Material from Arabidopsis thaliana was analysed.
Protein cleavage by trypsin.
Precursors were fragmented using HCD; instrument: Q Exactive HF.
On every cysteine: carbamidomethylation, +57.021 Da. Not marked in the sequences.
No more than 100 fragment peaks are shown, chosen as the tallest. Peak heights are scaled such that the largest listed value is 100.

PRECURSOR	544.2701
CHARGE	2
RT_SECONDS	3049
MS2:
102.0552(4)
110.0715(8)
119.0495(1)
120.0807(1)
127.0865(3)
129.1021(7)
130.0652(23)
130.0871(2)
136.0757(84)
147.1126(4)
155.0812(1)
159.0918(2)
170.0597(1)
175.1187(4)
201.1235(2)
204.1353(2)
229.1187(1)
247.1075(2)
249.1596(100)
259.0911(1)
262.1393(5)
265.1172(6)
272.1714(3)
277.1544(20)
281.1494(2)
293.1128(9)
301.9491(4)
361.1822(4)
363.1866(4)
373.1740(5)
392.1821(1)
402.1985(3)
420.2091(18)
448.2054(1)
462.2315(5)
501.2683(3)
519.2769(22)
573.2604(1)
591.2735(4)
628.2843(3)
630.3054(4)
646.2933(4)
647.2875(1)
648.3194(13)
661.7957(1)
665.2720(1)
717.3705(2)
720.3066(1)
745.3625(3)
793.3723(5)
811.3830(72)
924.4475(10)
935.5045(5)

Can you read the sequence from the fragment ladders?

The neutral mass calculated from the precursor m/z 544.2701 and charge 2+ is 1086.526 Da.

From the C-terminus, the y series, with water plus one proton (19.018) as its origin:
y1 147.1126: +128.0948 = K
y2 262.1393: +115.0267 = D
y3 363.1866: +101.0473 = T
y4 420.2091: +57.0225 = G
y5 519.2769: +99.0678 = V
y6 648.3194: +129.0425 = E
y7 811.3830: +163.0636 = Y
Remainder from the last y ion to MH+: 276.15 = a gap that may be L/I + Y (this step gives no order)

Partial sequence: [276.15 Da]YEVGTDK.

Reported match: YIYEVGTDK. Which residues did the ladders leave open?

The gap of 276.15 is YI, calculated 276.147.
The whole peptide comes to 1086.523 Da, against 1086.526 measured.

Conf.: very high
Peak labels:
147.1126: y1+
262.1393: y2+
363.1866: y3+
420.2091: y4+
519.2769: y5+
648.3194: y6+
811.3830: y7+
277.1544: b2+
129.1021: y1-H2O+
130.0871: y1-NH3+
402.1985: y4-H2O+
501.2683: y5-H2O+
630.3054: y6-H2O+
793.3723: y7-H2O+
249.1596: a2+
201.1235: internal-EV-CO
229.1187: internal-EV
265.1172: internal-YE-CO
293.1128: internal-YE
373.1740: internal-VGTD
392.1821: internal-YEV
102.0552: imm(E)
136.0757: imm(Y)